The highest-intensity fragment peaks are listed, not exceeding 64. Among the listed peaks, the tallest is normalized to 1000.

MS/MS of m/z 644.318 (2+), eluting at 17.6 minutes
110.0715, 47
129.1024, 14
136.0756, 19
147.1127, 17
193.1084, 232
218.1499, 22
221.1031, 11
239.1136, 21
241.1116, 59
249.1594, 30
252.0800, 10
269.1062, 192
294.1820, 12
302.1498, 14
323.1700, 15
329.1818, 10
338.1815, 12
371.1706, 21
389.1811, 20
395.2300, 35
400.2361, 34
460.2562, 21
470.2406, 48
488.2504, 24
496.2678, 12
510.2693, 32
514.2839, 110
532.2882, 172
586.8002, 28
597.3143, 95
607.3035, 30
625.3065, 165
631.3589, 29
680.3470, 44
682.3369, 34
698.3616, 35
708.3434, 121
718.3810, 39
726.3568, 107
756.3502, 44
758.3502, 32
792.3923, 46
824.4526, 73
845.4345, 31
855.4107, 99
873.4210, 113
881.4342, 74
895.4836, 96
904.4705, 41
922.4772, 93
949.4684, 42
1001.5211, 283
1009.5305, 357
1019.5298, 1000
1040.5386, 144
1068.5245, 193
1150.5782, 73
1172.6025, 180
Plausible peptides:
* HMPGFSVHTFK 99%
Mods: none
Elemental formula: C60H86N16O14S
Monoisotopic mass: 1286.6230 Da
Share of listed intensity explained: 51%
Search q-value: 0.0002
Source protein: catalase (PPAR00522_LOCUS17514, A0A7S0VC05)
Observed mass: 1286.621 Da
What each peak is:
110.0715, 47 = imm H
129.1024, 14 = y1-H2O
136.0756, 19 = n/a
147.1127, 17 = y1
193.1084, 232 = n/a
218.1499, 22 = n/a
221.1031, 11 = internal HT-H2O
239.1136, 21 = internal HT
241.1116, 59 = a2
249.1594, 30 = n/a
252.0800, 10 = n/a
269.1062, 192 = b2
294.1820, 12 = y2
302.1498, 14 = internal PGF
323.1700, 15 = n/a
329.1818, 10 = n/a
338.1815, 12 = internal VHT
371.1706, 21 = n/a
389.1811, 20 = internal PGFS
395.2300, 35 = y3
400.2361, 34 = n/a
460.2562, 21 = n/a
470.2406, 48 = n/a
488.2504, 24 = internal PGFSV
496.2678, 12 = n/a
510.2693, 32 = y9 2+
514.2839, 110 = y4-H2O
532.2882, 172 = y4
586.8002, 28 = n/a
597.3143, 95 = n/a
607.3035, 30 = n/a
625.3065, 165 = internal PGFSVH
631.3589, 29 = y5
680.3470, 44 = n/a
682.3369, 34 = n/a
698.3616, 35 = n/a
708.3434, 121 = n/a
718.3810, 39 = y6
726.3568, 107 = n/a
756.3502, 44 = b7
758.3502, 32 = n/a
792.3923, 46 = n/a
824.4526, 73 = n/a
845.4345, 31 = n/a
855.4107, 99 = n/a
873.4210, 113 = n/a
881.4342, 74 = n/a
895.4836, 96 = n/a
904.4705, 41 = y8-H2O
922.4772, 93 = y8
949.4684, 42 = n/a
1001.5211, 283 = y9-H2O
1009.5305, 357 = n/a
1019.5298, 1000 = y9
1040.5386, 144 = n/a
1068.5245, 193 = n/a
1150.5782, 73 = y10
1172.6025, 180 = n/a

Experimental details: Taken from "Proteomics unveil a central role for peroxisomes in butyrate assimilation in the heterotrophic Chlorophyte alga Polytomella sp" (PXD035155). The sample was obtained from Polytomella sp. SAG 198.80. Recorded for this sample: strain: SAG 198.80; material: cells; medium: HBP medium with butyrate (1 gC/L); time: exponential growth phase. Digestion protease: trypsin. Data acquired on Q Exactive HF.